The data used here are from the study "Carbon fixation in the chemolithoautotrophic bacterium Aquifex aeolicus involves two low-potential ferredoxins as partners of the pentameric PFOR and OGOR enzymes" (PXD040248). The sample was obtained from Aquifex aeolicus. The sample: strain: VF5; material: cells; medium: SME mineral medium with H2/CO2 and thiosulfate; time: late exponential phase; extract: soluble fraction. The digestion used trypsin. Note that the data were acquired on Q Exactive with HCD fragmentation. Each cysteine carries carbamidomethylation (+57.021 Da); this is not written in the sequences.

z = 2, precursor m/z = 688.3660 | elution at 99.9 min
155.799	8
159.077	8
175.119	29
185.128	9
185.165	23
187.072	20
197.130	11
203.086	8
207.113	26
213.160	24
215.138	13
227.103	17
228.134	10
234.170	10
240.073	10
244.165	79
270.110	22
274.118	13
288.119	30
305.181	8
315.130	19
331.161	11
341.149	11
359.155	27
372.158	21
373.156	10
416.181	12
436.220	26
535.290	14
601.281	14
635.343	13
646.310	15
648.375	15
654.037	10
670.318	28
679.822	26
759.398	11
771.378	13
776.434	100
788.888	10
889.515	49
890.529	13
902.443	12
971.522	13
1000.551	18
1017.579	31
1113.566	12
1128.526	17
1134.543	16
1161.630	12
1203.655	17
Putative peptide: ATDAQIGALVMGTK (very strong, 99%)
Mods: none
Formula: C58H102N16O20S
Error: -0.2 ppm
Protein match: Anthranilate phosphoribosyltransferase (trpD, O66576)
Position in protein: 34-47
What each peak is: 270.110 [b3-H2O] | 288.119 [b3] | 305.181 [y3] | 315.130 [internal DAQ] | 331.161 [a4] | 341.149 [b4-H2O] | 359.155 [b4] | 436.220 [y4] | 535.290 [y5] | 648.375 [y6] | 759.398 [y8-NH3] | 776.434 [y8] | 889.515 [y9] | 1000.551 [y10-NH3] | 1017.579 [y10]